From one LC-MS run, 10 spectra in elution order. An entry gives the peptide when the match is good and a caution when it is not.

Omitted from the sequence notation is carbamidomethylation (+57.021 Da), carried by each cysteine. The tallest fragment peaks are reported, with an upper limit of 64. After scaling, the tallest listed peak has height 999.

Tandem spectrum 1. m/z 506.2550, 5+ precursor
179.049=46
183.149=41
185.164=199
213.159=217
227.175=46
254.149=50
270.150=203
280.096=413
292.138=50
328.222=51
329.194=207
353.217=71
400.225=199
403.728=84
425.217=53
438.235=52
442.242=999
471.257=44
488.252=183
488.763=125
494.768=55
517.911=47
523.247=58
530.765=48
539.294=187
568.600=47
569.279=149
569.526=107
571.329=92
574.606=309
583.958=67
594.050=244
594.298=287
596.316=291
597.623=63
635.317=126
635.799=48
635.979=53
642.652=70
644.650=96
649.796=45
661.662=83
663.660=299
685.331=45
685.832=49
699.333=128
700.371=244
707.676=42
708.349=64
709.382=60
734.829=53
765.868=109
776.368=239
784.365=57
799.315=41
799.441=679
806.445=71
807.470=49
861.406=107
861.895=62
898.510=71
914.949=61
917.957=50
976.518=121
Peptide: GPVGPHGPP[Oxidation]GKDGTSGHP[Oxidation]GPIGPP[Oxidation]GPR (0.35)
Peak assignments:
254.149,b3
270.150,y5 2+
292.138,int GPH
329.194,y3
403.728,y8 2+
425.217,y4-NH3
438.235,int P[Oxidation]GPIG
442.242,y4
488.763,y10 2+
517.911,b17 3+
539.294,y5
574.606,b19 3+
596.316,y6
642.652,y20 3+
644.650,b21 3+
661.662,y21 3+
663.660,b22 3+
699.333,b16-NH3 2+
708.349,y15 2+
765.868,y16 2+
776.368,b17 2+
806.445,y8
861.406,b19 2+
914.949,y19 2+
976.518,y10

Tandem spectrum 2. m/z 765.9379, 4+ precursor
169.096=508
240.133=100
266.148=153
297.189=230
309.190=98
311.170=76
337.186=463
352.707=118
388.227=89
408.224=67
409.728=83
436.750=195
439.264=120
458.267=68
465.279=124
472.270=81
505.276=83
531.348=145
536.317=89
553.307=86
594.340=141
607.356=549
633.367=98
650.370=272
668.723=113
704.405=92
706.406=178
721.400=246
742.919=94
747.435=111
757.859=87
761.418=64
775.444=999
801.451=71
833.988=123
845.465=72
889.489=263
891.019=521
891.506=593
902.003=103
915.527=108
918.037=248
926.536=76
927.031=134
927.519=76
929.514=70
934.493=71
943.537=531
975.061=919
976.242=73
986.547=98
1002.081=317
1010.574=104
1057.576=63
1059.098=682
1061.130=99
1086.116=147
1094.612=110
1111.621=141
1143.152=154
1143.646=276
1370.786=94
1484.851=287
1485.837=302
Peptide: KPAAAPAPAPAPAPAPAKPKEEK[GG]IDLSAIK at M+1 (0.35); else KPAAAPAPAPAPAPAPAKPK[GG]EEKIDLSAIK at M+1 (0.30); else KPAAAPAPAPAPAPAPAK[GG]PKEEKIDLSAIK at M+1 (0.25)
Source protein: Myosin light chain 1/3, skeletal muscle isoform (Myl1, P05977)
Peak assignments (top candidate):
169.096,int PA
240.133,int PAA
266.148,int PAP
297.189,b3
311.170,int PAAA
337.186,int APAP
352.707,b8 2+
388.227,b9 2+
408.224,int PAAAP
436.750,b10 2+
439.264,b5
465.279,int PAPAK
472.270,b11 2+
505.276,int PAPAPA
531.348,y5
536.317,b6
594.340,y15 3+
607.356,b7
650.370,y17 3+
704.405,b8
706.406,y19 3+
742.919,y12 2+
761.418,p-NH3 4+
775.444,b9
891.019,y15 2+
926.536,y16 2+
927.031,y16 2+ isotope
943.537,b11
975.061,y17 2+
1010.574,y18 2+
1059.098,y19 2+
1086.116,y20-NH3 2+
1094.612,y20 2+
1111.621,b13
1143.152,y21 2+
1143.646,y21 2+ isotope

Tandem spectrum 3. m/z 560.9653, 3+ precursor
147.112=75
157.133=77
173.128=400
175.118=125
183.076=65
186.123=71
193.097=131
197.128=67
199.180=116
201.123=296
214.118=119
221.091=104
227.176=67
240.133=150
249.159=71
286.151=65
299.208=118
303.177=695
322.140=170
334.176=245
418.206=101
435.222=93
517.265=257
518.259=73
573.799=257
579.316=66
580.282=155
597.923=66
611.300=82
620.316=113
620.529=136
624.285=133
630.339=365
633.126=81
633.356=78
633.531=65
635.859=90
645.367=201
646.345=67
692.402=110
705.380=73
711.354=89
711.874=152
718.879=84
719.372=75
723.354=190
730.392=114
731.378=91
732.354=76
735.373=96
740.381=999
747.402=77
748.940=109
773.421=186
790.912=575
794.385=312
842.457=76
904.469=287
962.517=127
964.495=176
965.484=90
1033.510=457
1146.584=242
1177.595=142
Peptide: VTGYLIEMQKVDQR at M+1 (0.99)
PTMs: none
Intensity explained: 64%
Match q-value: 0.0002
Source protein: Titin (Ttn, A2ASS6)
Peak assignments:
173.128,a2
175.118,y1
193.097,int GY-CO
199.180,int LI-CO
201.123,b2
221.091,int GY
227.176,int LI
240.133,b3-H2O
286.151,y2-NH3
303.177,y2
322.140,int TGY
334.176,int GYL
418.206,y3
435.222,int TGYL
517.265,y4
573.799,y9 2+
630.339,y10 2+
645.367,y5
711.874,y11 2+
731.378,y12-H2O 2+
740.381,y12 2+
773.421,y6
790.912,y13 2+
904.469,y7
1033.510,y8
1146.584,y9

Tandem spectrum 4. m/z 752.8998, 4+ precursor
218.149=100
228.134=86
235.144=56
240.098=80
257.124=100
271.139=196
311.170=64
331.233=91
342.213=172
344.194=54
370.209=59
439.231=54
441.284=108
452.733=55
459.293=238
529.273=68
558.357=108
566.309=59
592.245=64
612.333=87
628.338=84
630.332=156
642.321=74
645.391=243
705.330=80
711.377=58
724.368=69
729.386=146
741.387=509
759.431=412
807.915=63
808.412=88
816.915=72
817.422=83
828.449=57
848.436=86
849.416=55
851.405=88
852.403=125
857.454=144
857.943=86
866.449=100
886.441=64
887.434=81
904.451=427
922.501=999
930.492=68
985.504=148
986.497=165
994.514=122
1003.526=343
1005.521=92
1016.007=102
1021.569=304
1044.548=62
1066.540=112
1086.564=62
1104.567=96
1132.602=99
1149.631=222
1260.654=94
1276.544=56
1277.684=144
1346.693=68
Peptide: VK[GG]VGNEYVTK[GG]GQTVQQVYNSVGALAK (0.60)
Peak assignments:
218.149,y2
228.134,int VQ
257.124,int QQ
271.139,int VGN
331.233,y3
342.213,b2
344.194,int TK[GG]
441.284,b3
452.733,b7 2+
459.293,y5
529.273,int TK[GG]GQ
558.357,y6
566.309,y11-H2O 2+
630.332,y12-H2O 2+
645.391,y7
724.368,b6-NH3
741.387,b6
759.431,y8
807.915,b13-H2O 2+
808.412,b13-NH3 2+
816.915,b13 2+
817.422,b13 2+ isotope
857.454,b14-H2O 2+
857.943,b14-NH3 2+
866.449,b14 2+
886.441,b7-H2O
887.434,b7-NH3
904.451,b7
922.501,y9
930.492,b15 2+
985.504,b8-H2O
986.497,b8-NH3
994.514,b16 2+
1003.526,b8
1021.569,y10
1044.548,y19-NH3 2+
1086.564,b9-H2O
1104.567,b9
1132.602,y11-NH3
1149.631,y11
1260.654,y12-NH3
1277.684,y12
1346.693,b10

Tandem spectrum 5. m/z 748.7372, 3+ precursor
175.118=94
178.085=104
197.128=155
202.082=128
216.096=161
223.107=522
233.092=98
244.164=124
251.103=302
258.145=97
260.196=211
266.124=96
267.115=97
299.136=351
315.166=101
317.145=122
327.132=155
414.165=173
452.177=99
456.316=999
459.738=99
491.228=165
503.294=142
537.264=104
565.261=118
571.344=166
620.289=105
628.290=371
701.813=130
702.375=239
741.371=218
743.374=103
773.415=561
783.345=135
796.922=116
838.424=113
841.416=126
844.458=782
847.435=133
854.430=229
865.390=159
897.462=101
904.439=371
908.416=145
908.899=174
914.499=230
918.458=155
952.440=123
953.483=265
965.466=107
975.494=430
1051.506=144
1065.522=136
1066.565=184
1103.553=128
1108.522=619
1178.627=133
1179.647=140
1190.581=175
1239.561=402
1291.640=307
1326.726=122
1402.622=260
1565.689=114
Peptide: RVNPCIGGVILFHETLYQK (0.70)
Peak assignments:
258.145,y2-NH3
459.738,y7 2+
796.922,b14 2+
838.424,b15-H2O 2+
847.435,b15 2+
854.430,b8
918.458,y7
953.483,b9
1065.522,y8
1066.565,b10
1178.627,y9
1179.647,b11
1326.726,b12

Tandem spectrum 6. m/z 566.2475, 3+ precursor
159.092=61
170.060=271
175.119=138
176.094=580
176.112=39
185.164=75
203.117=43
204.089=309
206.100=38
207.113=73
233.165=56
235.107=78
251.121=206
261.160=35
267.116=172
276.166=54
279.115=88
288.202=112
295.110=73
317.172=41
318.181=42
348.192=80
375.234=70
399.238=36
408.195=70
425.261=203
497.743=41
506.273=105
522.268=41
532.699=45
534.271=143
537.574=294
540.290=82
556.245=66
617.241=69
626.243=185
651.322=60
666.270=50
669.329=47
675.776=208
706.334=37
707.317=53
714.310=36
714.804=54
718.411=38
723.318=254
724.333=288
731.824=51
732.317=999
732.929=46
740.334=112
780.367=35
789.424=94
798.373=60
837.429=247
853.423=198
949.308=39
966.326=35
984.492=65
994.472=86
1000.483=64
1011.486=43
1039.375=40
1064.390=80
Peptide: SFLVWVNEEDHLR, carrying an iron(III) ion in place of three protons (+52.911 Da) at an undetermined site (0.90)
Source protein: Creatine kinase M-type (Ckm, P07310)
Peak assignments:
159.092,Imm-W
175.119,y1
207.113,a2
235.107,b2
288.202,y2
348.192,b3
399.238,int LVW
425.261,y3
532.699,y8 2+
540.290,y4
651.322,y5-H2O
666.270,y10-H2O 2+
669.329,y5
1064.390,y8

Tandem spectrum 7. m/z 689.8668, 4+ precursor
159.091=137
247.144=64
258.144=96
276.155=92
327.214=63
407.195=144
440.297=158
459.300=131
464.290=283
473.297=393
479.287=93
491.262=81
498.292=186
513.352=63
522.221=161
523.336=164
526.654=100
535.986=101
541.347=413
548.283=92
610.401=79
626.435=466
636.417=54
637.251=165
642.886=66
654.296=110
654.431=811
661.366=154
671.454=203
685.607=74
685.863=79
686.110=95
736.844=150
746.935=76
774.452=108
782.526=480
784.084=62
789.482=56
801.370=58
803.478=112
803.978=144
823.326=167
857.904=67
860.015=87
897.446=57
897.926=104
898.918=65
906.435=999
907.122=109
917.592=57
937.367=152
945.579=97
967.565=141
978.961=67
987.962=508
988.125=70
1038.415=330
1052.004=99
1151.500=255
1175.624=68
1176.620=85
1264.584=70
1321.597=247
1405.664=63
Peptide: unknown

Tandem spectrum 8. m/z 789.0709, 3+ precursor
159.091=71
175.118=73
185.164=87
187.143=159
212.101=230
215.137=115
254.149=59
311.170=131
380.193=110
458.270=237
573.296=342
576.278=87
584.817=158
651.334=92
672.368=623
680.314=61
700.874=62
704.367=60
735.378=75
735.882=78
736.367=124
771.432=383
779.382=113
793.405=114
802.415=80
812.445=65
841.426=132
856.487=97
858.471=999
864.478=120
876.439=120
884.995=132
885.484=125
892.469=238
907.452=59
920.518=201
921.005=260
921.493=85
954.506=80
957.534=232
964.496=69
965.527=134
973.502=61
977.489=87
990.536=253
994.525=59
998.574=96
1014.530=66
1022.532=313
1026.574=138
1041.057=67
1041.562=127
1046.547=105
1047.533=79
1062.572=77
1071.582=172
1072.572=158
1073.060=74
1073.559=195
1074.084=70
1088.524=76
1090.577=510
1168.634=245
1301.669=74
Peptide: unidentified

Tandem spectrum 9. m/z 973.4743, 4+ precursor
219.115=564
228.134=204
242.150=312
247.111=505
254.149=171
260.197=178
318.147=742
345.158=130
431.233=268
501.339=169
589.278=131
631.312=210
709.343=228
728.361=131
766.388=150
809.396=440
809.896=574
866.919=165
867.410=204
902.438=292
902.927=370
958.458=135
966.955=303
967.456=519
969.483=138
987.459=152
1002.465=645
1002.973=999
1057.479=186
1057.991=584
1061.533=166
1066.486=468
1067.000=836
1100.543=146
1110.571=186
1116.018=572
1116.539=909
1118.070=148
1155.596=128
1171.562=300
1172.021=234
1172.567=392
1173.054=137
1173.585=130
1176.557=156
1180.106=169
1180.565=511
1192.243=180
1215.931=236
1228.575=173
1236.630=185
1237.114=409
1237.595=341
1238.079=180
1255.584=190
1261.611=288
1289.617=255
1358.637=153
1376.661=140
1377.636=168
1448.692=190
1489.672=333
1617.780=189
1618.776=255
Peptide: M[Oxidation]VALMQEKNDLQLQVQ[Deamidated]AEADGLADAEERCDQLIK at M+1 (0.45); else M[Oxidation]VALMQEKNDLQLQ[Deamidated]VQAEADGLADAEERCDQLIK at M+1 (0.30); else M[Oxidation]VALMQEKNDLQLQVQAEADGLADAEERCDQLIK at M+2 (0.15)
Source protein: Myosin-4 (Myh4, Q5SX39)
Peak assignments (top candidate):
219.115,a2
228.134,int QV
242.150,int LQ
247.111,b2
254.149,b3-CH4SO
260.197,y2
318.147,b3
431.233,b4
501.339,y4
631.312,y10 2+
709.343,b12 2+
809.396,y14 2+
809.896,y14 2+ isotope
866.919,y15 2+
902.438,y16 2+
958.458,y17-NH3 2+
966.955,y17 2+
967.456,y17 2+ isotope
1002.465,y18 2+
1002.973,y18 2+ isotope
1057.991,y19-H2O 2+
1061.533,b9
1067.000,y19 2+
1116.539,y20 2+
1171.562,y21-H2O 2+
1172.021,y21-NH3 2+
1172.567,y9-H2O
1176.557,b10
1180.565,y21 2+
1228.575,y22-NH3 2+
1237.114,y22 2+
1261.611,y10
1289.617,b11
1358.637,y11-H2O
1376.661,y11
1617.780,y14
1618.776,y14 isotope

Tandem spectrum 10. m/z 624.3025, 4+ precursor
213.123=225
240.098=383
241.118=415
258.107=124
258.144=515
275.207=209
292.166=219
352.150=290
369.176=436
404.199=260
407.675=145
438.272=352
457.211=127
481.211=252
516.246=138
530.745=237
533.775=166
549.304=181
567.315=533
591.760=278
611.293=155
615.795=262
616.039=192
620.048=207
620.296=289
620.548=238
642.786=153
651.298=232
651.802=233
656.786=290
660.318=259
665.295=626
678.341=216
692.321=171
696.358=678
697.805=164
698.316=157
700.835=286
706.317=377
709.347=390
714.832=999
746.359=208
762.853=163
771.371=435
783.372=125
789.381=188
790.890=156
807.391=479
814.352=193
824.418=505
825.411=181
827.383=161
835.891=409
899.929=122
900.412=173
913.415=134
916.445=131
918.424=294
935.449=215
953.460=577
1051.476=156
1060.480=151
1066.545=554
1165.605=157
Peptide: LQQFFN[Ammonia-loss]HHM[Oxidation]FVLEQEEYKK (0.25); else LQ[Ammonia-loss]QFFNHHM[Oxidation]FVLEQEEYKK (0.25); else LQQ[Ammonia-loss]FFNHHM[Oxidation]FVLEQEEYKK (0.20)
Peak assignments (top candidate):
240.098,int EQ-H2O
258.107,int EQ
275.207,y2
292.166,int YK
404.199,y6-NH3 2+
438.272,y3
533.775,y8 2+
549.304,y4-H2O
567.315,y4
591.760,b9 2+
620.048,p-NH3 4+
620.296,p-NH3 4+ isotope
620.548,p-NH3 4+ 2nd isotope
656.786,b10-NH3 2+
665.295,b10 2+
678.341,y5-H2O
696.358,y5
706.317,b11-NH3 2+
714.832,b11 2+
762.853,b12-NH3 2+
771.371,b12 2+
783.372,b18 3+
807.391,y6-NH3
824.418,y6
827.383,b13-NH3 2+
835.891,b13 2+
899.929,b14 2+
935.449,y7-H2O
953.460,y7
1066.545,y8
1165.605,y9

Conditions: Sample origin: Mus musculus. Proteolysis: trypsin. Data were collected with HCD fragmentation on Orbitrap Fusion Lumos.